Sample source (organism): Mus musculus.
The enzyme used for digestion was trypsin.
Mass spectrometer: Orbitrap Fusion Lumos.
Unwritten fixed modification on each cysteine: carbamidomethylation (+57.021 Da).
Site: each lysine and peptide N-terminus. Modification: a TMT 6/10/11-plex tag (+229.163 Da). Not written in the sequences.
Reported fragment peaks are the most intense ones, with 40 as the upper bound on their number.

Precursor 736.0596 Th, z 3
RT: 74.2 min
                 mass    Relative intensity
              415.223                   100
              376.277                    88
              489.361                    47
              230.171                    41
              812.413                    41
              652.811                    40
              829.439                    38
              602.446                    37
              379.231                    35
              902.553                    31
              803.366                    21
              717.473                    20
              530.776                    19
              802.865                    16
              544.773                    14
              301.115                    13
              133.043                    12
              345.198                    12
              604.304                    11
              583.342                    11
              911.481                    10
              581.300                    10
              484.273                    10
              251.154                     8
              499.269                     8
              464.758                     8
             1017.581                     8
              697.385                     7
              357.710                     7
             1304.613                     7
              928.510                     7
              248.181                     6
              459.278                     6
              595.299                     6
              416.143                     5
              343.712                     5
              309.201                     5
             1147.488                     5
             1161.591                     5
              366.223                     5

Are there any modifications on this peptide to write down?
Yes, this peptide has deamidation on N9.

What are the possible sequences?
1. DRVNDVCTN(+0.98)GQDLIK 99%

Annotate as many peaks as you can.
imm. C(cam)	133.043
intact tag	230.171
b2++	251.154
int. N(+0.98)GQ	301.115
b1	345.198
b4++	357.710
y1	376.277
b5++	415.223
int. N(+0.98)GQD	416.143
b6++	464.758
b2-NH3	484.273
y2	489.361
b7++	544.773
b3-NH3	583.342
b8++	595.299
y3	602.446
b9++	652.811
b4-NH3	697.385
y4	717.473
b12++	802.865
b12++ isotope	803.366
b5-NH3	812.413
b5	829.439
y6	902.553
b6-NH3	911.481
b6	928.510
y7	1017.581
b9	1304.613

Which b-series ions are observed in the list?
b1, b2, b4, b5, b6, b7, b8, b9 and b12.

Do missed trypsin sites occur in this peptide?
The missed-cleavage count is 1, with no cut after R2.